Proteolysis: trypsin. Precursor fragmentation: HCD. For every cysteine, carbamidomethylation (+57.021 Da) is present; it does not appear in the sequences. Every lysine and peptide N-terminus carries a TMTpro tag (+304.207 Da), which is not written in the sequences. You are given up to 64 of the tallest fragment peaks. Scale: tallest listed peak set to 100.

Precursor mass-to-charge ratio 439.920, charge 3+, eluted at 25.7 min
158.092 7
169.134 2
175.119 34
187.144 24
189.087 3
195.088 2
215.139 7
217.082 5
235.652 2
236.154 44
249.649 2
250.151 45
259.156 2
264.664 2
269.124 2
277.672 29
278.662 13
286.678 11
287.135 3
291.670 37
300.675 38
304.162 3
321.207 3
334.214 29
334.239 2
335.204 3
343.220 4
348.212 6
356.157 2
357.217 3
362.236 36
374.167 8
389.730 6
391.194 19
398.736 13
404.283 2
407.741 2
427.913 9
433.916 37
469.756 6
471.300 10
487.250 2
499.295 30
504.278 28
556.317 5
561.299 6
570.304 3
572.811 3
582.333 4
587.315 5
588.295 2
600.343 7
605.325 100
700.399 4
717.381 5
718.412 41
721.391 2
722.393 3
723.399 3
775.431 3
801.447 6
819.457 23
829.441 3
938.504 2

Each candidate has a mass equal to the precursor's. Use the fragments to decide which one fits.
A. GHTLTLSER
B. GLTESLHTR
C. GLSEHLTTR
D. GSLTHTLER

A, peptide GHTLTLSER.

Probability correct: 99%
Fragment matches: y1 = 175.119 | y2 = 304.162 | y3 = 391.194 | y4 = 504.278 | y5 = 605.325 | y6 = 718.412 | y7 = 819.457 | b1 = 362.236 | b2 = 499.295 | b2 2+ = 250.151 | b3 = 600.343 | b3 2+ = 300.675 | b4 2+ = 357.217 | b5 2+ = 407.741 | y1-NH3 = 158.092 | y2-NH3 = 287.135 | y3-NH3 = 374.167 | y4-NH3 = 487.250 | y5-H2O = 587.315 | y5-NH3 = 588.295 | y6-H2O = 700.399 | y7-H2O = 801.447 | y8-H2O = 938.504 | y8-H2O 2+ = 469.756 | b3-H2O = 582.333 | b3-H2O 2+ = 291.670 | b4-H2O 2+ = 348.212 | b5-H2O 2+ = 398.736 | a1 = 334.239 | a2 = 471.300 | parent-H2O 3+ = 433.916 | int TL-CO = 187.144 | int SE-CO = 189.087 | int TL = 215.139 | int SE = 217.082